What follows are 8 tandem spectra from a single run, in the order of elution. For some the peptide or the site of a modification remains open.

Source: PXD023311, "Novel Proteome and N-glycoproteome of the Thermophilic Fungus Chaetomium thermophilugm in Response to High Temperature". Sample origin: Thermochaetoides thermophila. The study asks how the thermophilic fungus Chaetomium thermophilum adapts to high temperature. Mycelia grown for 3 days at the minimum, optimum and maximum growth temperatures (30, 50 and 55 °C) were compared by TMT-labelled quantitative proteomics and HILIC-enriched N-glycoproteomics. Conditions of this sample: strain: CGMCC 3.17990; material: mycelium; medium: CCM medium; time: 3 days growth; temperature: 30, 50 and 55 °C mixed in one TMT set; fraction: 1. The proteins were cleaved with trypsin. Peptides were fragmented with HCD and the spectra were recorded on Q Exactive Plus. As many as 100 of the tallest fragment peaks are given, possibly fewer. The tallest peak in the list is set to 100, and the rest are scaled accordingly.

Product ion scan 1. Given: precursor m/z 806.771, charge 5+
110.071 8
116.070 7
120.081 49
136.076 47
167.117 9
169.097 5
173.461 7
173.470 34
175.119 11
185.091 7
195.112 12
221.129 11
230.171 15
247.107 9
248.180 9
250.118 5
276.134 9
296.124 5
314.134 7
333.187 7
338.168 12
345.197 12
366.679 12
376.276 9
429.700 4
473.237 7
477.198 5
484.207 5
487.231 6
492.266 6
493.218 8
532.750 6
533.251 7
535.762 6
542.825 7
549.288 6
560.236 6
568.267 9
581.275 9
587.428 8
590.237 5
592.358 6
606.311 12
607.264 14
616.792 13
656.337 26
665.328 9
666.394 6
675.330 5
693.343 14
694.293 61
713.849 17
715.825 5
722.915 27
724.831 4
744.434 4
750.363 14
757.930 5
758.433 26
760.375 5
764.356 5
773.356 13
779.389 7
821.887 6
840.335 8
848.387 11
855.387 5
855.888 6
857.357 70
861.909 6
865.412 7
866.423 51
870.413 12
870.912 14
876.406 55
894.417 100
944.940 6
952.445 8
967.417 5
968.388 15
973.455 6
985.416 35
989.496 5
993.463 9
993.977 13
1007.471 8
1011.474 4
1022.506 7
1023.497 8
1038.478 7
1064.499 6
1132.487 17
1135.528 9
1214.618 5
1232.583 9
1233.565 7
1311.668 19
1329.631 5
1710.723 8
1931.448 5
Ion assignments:
175.119 → y1 +R
333.187 → y3 +TG
493.218 → y4 +C(+57.02)
607.264 → y5 +N
694.293 → y6 +S
857.357 → y7 +Y
985.416 → y8 +Q
1132.487 → y9 +F
345.197 → b1 +(+229.16)-D
492.266 → b2 +F
549.288 → b3 +G
606.311 → b4 +G
693.343 → b5 +S
750.363 → b6 +G
894.417 → b8 +GS
590.237 → y5-17
840.335 → y7-17
968.388 → y8-17
484.207 → y8-18(2+)
675.330 → b5-18
876.406 → b8-18
973.455 → b9-18
866.423 → a8
167.117 → PP-28 internal
169.097 → AP internal
185.091 → SP internal
195.112 → PP internal
276.134 → QF internal
296.124 → PSE-18 internal
314.134 → PSE internal
477.198 → PSEY internal
110.071 → Imm-H
120.081 → Imm-F
136.076 → Imm-Y
230.171 → tag ion
Peptide: (+229.16)-DFGGSGGSPPPPPSGAQQFGHGAPSEYTFQYSNC(+57.02)TGR isolated at M+1
Posterior probability: 85%
Monoisotopic mass: 4027.8023 Da; Share of listed intensity explained: 55%; Neutral mass: 4028.819 Da (M+1 peak)

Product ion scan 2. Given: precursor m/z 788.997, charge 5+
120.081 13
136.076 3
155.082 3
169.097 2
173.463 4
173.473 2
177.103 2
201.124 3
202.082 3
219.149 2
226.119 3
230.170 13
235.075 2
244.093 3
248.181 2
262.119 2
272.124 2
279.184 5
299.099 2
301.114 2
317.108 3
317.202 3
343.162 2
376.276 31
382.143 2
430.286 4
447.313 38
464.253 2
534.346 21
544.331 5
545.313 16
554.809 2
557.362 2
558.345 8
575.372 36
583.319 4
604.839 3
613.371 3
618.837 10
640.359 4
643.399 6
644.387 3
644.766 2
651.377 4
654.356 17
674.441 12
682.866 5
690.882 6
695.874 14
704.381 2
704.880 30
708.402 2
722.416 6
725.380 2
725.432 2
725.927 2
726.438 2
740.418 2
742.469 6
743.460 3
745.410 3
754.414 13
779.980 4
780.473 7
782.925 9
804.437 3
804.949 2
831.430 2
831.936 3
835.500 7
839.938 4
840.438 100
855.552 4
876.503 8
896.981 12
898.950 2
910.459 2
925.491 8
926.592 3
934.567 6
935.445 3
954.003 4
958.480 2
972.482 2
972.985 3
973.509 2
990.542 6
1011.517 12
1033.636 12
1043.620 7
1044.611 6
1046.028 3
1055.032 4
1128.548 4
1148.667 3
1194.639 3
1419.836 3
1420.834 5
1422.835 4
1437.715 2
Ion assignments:
376.276 → y1 +K(+229.16)
447.313 → y2 +A
575.372 → y3 +Q
674.441 → y4 +V
876.503 → y6 +SD
990.542 → y7 +N
1194.639 → y9 +GF
1437.715 → y11 +DQ
725.432 → b5
554.809 → b9(2+)
583.319 → b10(2+) +G
618.837 → b11(2+) +A
654.356 → b12(2+) +A
704.880 → b13(2+) +T
754.414 → b14(2+) +V
782.925 → b15(2+) +G
840.438 → b16(2+) +D
896.981 → b17(2+) +I
925.491 → b18(2+) +G
954.003 → b19(2+) +G
1011.517 → b20(2+) +D
1055.032 → b21(2+) +S
1128.548 → b22(2+) +M(+15.99)
430.286 → y2-17
557.362 → y3-18
558.345 → y3-17
973.509 → y7-17
708.402 → b5-17
695.874 → b13-18(2+)
745.410 → b14-18(2+)
831.430 → b16-18(2+)
1046.028 → b21-18(2+)
155.082 → GP internal
201.124 → TV internal
202.082 → NS internal
226.119 → PQ internal
235.075 → SM(+15.99) internal
244.093 → DQ internal
262.119 → FN internal
272.124 → VGD internal
299.099 → NSD-18 internal
301.114 → DQG internal
317.108 → NSD internal
343.162 → VDQ internal
382.143 → SM(+15.99)F internal
120.081 → Imm-F
230.170 → tag ion
726.438 → b5+i
831.936 → b16-18(2+)+i
Peptide: (+229.16)-GGPQRPGQTGAATVGDIGGDSM(+15.99)FVDQGFNSDVQAK(+229.16) isolated at M+2
Posterior probability: 98%
Monoisotopic mass: 3937.9270 Da; Share of listed intensity explained: 68%; Neutral mass: 3939.949 Da (M+2 peak)

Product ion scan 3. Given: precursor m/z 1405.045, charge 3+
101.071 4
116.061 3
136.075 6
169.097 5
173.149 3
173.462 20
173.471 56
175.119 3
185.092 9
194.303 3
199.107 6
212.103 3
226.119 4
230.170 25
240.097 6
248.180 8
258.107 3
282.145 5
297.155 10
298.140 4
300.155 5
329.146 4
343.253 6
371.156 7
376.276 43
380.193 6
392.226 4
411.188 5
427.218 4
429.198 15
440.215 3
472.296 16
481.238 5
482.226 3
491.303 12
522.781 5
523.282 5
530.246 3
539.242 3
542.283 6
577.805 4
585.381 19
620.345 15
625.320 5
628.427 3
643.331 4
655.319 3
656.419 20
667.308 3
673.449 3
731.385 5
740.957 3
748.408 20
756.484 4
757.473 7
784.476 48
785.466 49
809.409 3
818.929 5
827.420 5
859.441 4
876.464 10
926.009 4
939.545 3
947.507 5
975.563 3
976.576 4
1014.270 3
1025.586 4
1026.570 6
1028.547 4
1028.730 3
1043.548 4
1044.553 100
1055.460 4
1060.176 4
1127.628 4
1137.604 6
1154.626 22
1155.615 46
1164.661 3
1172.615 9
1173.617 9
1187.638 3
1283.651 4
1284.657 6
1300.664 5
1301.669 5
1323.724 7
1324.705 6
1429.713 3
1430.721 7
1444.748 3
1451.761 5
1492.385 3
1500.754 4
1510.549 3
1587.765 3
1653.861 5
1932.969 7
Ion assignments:
376.276 → y1 +K(+229.16)
491.303 → y2 +D
620.345 → y3 +E
748.408 → y4 +Q
876.464 → y5 +Q
947.507 → y6 +A
1044.553 → y7 +P
522.781 → y7(2+)
1172.615 → y8 +Q
1300.664 → y9 +Q
1429.713 → y10 +E
1500.754 → y11 +A
1587.765 → y12 +S
343.253 → b1 +(+229.16)-L
472.296 → b2 +E
585.381 → b3 +L
656.419 → b4 +A
785.466 → b5 +Q(+0.98)
939.545 → b7 +PG
1026.570 → b8 +S
1155.615 → b9 +E
1451.761 → b12 +PAQ
1653.861 → b14 +TT
731.385 → y4-17
859.441 → y5-17
577.805 → y8-18(2+)
1283.651 → y9-17
1137.604 → b9-18
628.427 → a4
169.097 → PA internal
199.107 → TP internal
226.119 → QP internal
240.097 → EQ-18 internal
258.107 → EQ internal
282.145 → TTP-18 internal
297.155 → PAQ internal
298.140 → AQ(+0.98)P internal
300.155 → TTP internal
329.146 → AEQ internal
371.156 → Q(+0.98)PGS internal
429.198 → PTTE internal
542.283 → PTTEI internal
643.331 → PTTEIT internal
101.071 → Imm-Q
230.170 → tag ion
523.282 → y7(2+)+i
1173.617 → y8+i
1301.669 → y9+i
Peptide: (+229.16)-LELAQ(+0.98)PGSEPAQTTPTTEITTTQSAEQQPAQQEDK(+229.16)
Posterior probability: 90%
Monoisotopic mass: 4212.0963 Da; Share of listed intensity explained: 62%; Neutral mass: 4212.113 Da

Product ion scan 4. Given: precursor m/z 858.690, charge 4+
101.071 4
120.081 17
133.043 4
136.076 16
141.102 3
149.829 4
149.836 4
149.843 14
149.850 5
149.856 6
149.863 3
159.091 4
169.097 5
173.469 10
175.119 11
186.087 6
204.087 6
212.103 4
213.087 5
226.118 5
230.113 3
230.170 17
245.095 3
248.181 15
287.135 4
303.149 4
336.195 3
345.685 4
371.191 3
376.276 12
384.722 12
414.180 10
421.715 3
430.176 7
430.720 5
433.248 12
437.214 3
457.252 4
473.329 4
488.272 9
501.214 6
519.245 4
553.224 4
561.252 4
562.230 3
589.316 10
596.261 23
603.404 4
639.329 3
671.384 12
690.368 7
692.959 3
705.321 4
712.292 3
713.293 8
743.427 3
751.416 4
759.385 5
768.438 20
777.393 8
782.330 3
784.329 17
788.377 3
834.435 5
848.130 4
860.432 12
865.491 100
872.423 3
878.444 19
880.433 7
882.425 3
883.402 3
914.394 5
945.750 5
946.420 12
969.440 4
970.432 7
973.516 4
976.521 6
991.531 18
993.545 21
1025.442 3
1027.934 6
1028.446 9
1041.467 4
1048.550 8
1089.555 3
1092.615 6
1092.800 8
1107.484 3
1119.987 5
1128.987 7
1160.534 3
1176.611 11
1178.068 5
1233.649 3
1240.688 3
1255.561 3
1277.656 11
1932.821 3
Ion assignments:
175.119 → y1 +R
671.384 → y7
336.195 → y7(2+)
768.438 → y8 +P
384.722 → y8(2+)
865.491 → y9 +P
433.248 → y9(2+)
993.545 → y10 +Q
1092.615 → y11 +V
589.316 → b4
690.368 → b5 +T
777.393 → b6 +S
878.444 → b7 +T
991.531 → b8 +I
1048.550 → b9 +G
1176.611 → b10 +Q
1277.656 → b11 +T
751.416 → y8-17
976.521 → y10-17
488.272 → y10-18(2+)
759.385 → b6-18
860.432 → b7-18
973.516 → b8-18
141.102 → AP-28 internal
169.097 → AP internal
186.087 → GQ internal
212.103 → QT-18 internal
226.118 → QP internal
230.113 → QT internal
245.095 → PM(+15.99) internal
287.135 → GQT internal
414.180 → PMGQ internal
430.176 → PM(+15.99)GQ internal
101.071 → Imm-Q
120.081 → Imm-F
230.170 → tag ion
Peptide: (+229.16)-SSGQTSTIGQTPMGQAPM(+15.99)GQFVQPPPSAGALR isolated at M+2
Posterior probability: 55%
Could also be: (+229.16)-SSGQTSTIGQTPM(+15.99)GQAPMGQFVQPPPSAGALR isolated at M+2 35%
Localization is not certain.
Neutral mass: 3430.731 Da (M+2 peak)

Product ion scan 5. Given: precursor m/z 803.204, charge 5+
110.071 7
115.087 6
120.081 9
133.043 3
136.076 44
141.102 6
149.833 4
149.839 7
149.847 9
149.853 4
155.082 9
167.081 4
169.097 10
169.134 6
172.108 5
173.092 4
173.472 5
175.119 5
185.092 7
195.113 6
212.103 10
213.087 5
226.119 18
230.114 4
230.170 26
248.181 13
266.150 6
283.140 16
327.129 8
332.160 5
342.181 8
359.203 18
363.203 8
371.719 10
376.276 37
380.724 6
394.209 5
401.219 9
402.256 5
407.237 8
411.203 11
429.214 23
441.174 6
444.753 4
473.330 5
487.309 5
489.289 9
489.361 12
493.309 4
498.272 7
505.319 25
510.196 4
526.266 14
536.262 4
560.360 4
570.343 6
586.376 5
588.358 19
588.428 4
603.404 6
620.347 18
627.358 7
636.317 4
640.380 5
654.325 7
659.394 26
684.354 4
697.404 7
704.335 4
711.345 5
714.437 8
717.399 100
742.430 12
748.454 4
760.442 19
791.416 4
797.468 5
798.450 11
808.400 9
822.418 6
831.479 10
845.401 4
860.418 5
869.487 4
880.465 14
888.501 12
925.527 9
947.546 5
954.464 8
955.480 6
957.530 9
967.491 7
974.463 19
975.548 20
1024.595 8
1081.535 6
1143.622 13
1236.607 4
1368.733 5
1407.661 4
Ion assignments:
376.276 → y1 +K(+229.16)
505.319 → y2 +E
620.347 → y3 +D
717.399 → y4 +P
359.203 → y4(2+)
880.465 → y5 +Y
967.491 → y6 +S
1081.535 → y7 +N
1407.661 → y10 +PND
704.335 → y10(2+)
845.401 → y13(2+) +PGQ
402.256 → b2 +(+229.16)-TA
489.289 → b3 +S
588.358 → b4 +V
659.394 → b5 +A
760.442 → b6 +T
831.479 → b7 +A
888.501 → b8 +G
1143.622 → b11 +SPA
1368.733 → b13 +PQ
487.309 → y2-18
570.343 → b4-18
742.430 → b6-18
957.530 → b9-18
560.360 → a4
141.102 → PA-28 internal
155.082 → PG internal
167.081 → SP-18 internal
169.097 → PA internal
173.092 → AT internal
185.092 → SP internal
195.113 → PP internal
212.103 → PN internal
213.087 → PD internal
226.119 → PQ internal
230.114 → TAG internal
266.150 → PAP internal
283.140 → PGQ internal
327.129 → PND internal
332.160 → PFS internal
342.181 → PPF internal
363.203 → PPPA internal
394.209 → PAPQ internal
429.214 → PPFS internal
441.174 → PNDN internal
526.266 → PPFSP internal
654.325 → PQPPFS internal
120.081 → Imm-F
136.076 → Imm-Y
230.170 → tag ion
Peptide: (+229.16)-TASVATAGSPAPQPPFSPPPAYPGQPNDNSYPDEK(+229.16) isolated at M+1
Posterior probability: 98%
Monoisotopic mass: 4009.9740 Da; Share of listed intensity explained: 66%; Neutral mass: 4010.984 Da (M+1 peak)

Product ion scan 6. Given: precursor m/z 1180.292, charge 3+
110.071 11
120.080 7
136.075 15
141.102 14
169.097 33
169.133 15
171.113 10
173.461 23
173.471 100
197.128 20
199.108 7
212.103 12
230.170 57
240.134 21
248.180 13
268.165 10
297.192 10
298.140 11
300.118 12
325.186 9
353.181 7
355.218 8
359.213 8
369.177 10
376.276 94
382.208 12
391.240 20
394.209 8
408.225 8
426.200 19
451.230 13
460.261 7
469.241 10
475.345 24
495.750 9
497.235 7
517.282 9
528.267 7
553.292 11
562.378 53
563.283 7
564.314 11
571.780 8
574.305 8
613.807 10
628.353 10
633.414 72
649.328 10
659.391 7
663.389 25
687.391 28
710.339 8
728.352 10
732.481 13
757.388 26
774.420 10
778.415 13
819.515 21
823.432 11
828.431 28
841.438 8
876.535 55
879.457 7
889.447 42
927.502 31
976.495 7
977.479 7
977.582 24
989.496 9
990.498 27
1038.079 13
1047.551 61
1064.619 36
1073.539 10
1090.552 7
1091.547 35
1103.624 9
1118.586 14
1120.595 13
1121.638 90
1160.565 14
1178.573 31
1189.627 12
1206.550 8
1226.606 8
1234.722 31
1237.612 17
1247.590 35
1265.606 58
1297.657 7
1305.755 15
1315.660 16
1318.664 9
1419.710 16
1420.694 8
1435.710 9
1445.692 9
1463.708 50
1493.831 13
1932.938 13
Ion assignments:
376.276 → y1 +K(+229.16)
475.345 → y2 +V
562.378 → y3 +S
633.414 → y4 +A
732.481 → y5 +V
819.515 → y6 +S
876.535 → y7 +G
977.582 → y8 +T
1064.619 → y9 +S
1121.638 → y10 +G
1234.722 → y11 +L
1305.755 → y12 +A
1493.831 → y14 +ST
1038.079 → y21(2+)
359.213 → b1 +(+229.16)-E
517.282 → b3 +AS
574.305 → b4 +G
687.391 → b5 +L
774.420 → b6 +S
889.447 → b7 +D
990.498 → b8 +T
1091.547 → b9 +T
1178.573 → b10 +S
1265.606 → b11 +S
1463.708 → b13 +PT
1103.624 → y10-18
1073.539 → b9-18
1160.565 → b10-18
1247.590 → b11-18
1445.692 → b13-18
659.391 → a5
1237.612 → a11
1435.710 → a13
171.113 → GL internal
199.108 → PT internal
212.103 → PGG internal
325.186 → PGGL internal
353.181 → PTPG internal
382.208 → PGGLG internal
469.241 → PGGLGS internal
230.170 → tag ion
Peptide: (+229.16)-EASGLSDTTSSPTPGGLGSLSTALGSTGSVASVK(+229.16) isolated at M+1
Posterior probability: 99%
Monoisotopic mass: 3536.8463 Da; Share of listed intensity explained: 55%; Neutral mass: 3537.854 Da (M+1 peak)

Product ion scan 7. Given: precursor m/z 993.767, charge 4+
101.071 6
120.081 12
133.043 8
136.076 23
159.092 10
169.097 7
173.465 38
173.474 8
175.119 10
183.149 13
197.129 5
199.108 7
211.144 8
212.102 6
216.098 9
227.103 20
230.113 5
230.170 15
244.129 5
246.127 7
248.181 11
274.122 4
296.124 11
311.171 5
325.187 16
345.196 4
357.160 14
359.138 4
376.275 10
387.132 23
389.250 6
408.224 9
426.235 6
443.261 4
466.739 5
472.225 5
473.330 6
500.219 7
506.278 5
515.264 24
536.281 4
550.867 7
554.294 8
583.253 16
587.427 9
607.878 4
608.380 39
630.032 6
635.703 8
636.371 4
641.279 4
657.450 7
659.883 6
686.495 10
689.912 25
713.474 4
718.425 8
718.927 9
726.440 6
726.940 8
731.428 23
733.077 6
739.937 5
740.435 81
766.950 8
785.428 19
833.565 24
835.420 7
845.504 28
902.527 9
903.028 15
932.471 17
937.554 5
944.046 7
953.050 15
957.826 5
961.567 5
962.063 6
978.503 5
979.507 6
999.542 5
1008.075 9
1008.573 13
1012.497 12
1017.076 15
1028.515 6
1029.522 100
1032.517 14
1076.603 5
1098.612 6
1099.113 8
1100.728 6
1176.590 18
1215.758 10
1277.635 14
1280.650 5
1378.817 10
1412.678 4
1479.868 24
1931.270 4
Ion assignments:
175.119 → y1 +R
389.250 → y3 +IT
587.427 → b1 +(+229.16)-K(+229.16)
686.495 → b2 +V
833.565 → b3 +F
1100.728 → b6 +PGI
550.867 → b6(2+)
1215.758 → b7 +D
608.380 → b7(2+)
1378.817 → b8 +Y
689.912 → b8(2+)
1479.868 → b9 +T
740.435 → b9(2+)
845.504 → b11(2+) +PL
902.527 → b12(2+) +N
953.050 → b13(2+) +T
1017.076 → b14(2+) +Q
1098.612 → b15(2+) +Y
244.129 → y4-17(2+)
731.428 → b9-18(2+)
944.046 → b13-18(2+)
1008.075 → b14-18(2+)
1008.573 → b14-17(2+)
325.187 → PLN internal
387.132 → PEC(+57.02) internal
426.235 → TPLN internal
500.219 → PEC(+57.02)L internal
554.294 → PLNTQ internal
101.071 → Imm-Q
120.081 → Imm-F
133.043 → Imm-C(cam)
136.076 → Imm-Y
230.170 → tag ion
903.028 → b12(2+)+i
1099.113 → b15(2+)+i
Peptide: (+229.16)-K(+229.16)VFPGIDYTPLNTQYPEC(+57.02)LTFPPSQNN(+0.98)ITR isolated at M+2
Posterior probability: 45%
Could also be: (+229.16)-K(+229.16)VFPGIDYTPLNTQYPEC(+57.02)LTFPPSQN(+0.98)NITR isolated at M+2 20%; (+229.16)-K(+229.16)VFPGIDYTPLNTQYPEC(+57.02)LTFPPSQNNITR isolated at M+3 15%; (+229.16)-K(+229.16)VFPGIDYTPLNTQYPEC(+57.02)LTFPPSQ(+0.98)NNITR isolated at M+2 10%
A deamidated peptide is hard to tell from a heavier isotope of the unmodified one.
Neutral mass: 3971.039 Da (M+2 peak)

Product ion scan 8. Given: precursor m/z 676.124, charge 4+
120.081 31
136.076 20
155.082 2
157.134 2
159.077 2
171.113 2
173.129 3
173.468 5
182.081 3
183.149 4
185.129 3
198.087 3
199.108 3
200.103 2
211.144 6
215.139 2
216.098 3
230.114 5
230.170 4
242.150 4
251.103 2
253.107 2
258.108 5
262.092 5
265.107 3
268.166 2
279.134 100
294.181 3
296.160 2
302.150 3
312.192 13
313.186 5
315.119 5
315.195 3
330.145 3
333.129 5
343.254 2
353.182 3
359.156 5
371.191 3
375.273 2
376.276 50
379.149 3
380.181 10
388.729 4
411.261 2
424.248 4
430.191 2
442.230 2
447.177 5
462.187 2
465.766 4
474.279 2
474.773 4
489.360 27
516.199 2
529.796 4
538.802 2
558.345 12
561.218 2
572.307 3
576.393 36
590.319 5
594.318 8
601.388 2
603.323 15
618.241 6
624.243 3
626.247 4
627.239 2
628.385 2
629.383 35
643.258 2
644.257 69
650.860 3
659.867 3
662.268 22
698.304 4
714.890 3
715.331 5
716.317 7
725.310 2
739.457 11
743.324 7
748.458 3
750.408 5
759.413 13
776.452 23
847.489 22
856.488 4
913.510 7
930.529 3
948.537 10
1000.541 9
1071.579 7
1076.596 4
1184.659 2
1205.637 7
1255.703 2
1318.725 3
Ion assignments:
376.276 → y1 +K(+229.16)
489.360 → y2 +I
576.393 → y3 +S
739.457 → y4 +Y
1071.579 → y18(2+)
343.254 → b1 +(+229.16)-I
558.345 → b3 +SQ
629.383 → b4 +A
776.452 → b5 +F
847.489 → b6 +A
948.537 → b7 +T
1076.596 → b8 +Q
1205.637 → b9 +E
1318.725 → b10 +L
930.529 → b7-18
601.388 → a4
748.458 → a5
198.087 → ASG-18 internal
216.098 → ASG internal
313.186 → LQA internal
353.182 → QEL-18 internal
359.156 → TQE internal
371.191 → QEL internal
430.191 → ATQE internal
442.230 → ELQA internal
120.081 → Imm-F
136.076 → Imm-Y
230.170 → tag ion
Peptide: (+229.16)-ISQAFATQELQALASGN(+0.98)YSIK(+229.16) isolated at M+2
Posterior probability: 55%
Could also be: (+229.16)-ISQAFATQELQALASGNYSIK(+229.16) isolated at M+3 35%
A deamidated peptide is hard to tell from a heavier isotope of the unmodified one.
Neutral mass: 2700.467 Da (M+2 peak)